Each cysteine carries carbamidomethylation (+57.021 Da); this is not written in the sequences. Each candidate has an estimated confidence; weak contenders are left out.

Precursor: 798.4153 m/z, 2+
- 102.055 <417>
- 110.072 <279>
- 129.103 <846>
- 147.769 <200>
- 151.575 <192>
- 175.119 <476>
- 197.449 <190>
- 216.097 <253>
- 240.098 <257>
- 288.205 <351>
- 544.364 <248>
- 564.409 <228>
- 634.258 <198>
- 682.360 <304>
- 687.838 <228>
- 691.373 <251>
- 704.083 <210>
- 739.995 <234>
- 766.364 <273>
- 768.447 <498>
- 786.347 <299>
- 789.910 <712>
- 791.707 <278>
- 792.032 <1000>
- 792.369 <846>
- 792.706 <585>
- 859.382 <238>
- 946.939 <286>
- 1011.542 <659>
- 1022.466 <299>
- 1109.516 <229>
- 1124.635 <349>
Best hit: SQQQLQDSHQKIR - 99%
Chemical formula: C65H110N24O23
Bond coverage: 7 of 12
Neutral mass: 1594.816 Da
Order not fixed by the main ion series: S1-Q2, Q6-D7, S8-H9, Q10-K11
Identified fragments: 110.072 imm H | 175.119 y1 | 216.097 b2 | 288.205 y2 | 544.364 y4 | 682.360 y11-NH3++ | 768.447 y6 | 789.910 p-NH3++ | 1011.542 y8 | 1124.635 y9

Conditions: Proteolysis: trypsin. Setup: Orbitrap Exploris 480, HCD.